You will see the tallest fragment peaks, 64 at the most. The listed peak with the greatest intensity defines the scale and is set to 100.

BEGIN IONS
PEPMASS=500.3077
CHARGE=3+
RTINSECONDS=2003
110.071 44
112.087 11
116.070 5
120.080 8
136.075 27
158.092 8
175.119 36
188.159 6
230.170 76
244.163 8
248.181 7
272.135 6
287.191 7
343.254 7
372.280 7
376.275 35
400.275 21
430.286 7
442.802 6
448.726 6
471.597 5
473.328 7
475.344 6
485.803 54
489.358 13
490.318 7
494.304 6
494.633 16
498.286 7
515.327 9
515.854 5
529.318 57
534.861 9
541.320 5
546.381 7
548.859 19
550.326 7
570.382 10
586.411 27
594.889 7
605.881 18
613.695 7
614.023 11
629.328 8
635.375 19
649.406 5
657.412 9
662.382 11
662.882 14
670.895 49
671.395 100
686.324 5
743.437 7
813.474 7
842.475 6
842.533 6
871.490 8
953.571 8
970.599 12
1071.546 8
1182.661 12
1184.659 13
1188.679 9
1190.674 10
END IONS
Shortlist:
- [TMT6plex]-GLEPLK[TMT6plex]NNR, probability 99%
Modified residues: a TMT 6/10/11-plex tag on the N-terminus and a TMT 6/10/11-plex tag on K6 | Chemical formula: C60[13C]8H117N17[15N]2O18 | Matched intensity: 39% | Backbone bonds with an ion: 6 of 8 | From protein: Glutamate--cysteine ligase catalytic subunit (Gclc, P97494) | Residues: 313-321 | Protein's organism: Mus musculus | Neutral mass: 1497.901 Da
Labelled peaks: 112.087: imm R-NH3 | 158.092: y1-NH3 | 175.119: y1 | 230.170: whole tag | 272.135: y2-NH3 | 287.191: b1 | 372.280: a2 | 400.275: b2 | 485.803: y6 2+ | 494.304: prec-H2O 3+ | 494.633: prec-NH3 3+ | 529.318: b3 | 541.320: y7-H2O 2+ | 548.859: b6 2+ | 550.326: y7 2+ | 605.881: b7 2+ | 743.437: y4-NH3 | 953.571: y6-NH3 | 970.599: y6

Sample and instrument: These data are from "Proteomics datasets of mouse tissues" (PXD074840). The biological material was derived from Mus musculus. Digestion: trypsin. Run on Orbitrap Exploris 240, fragmented with HCD.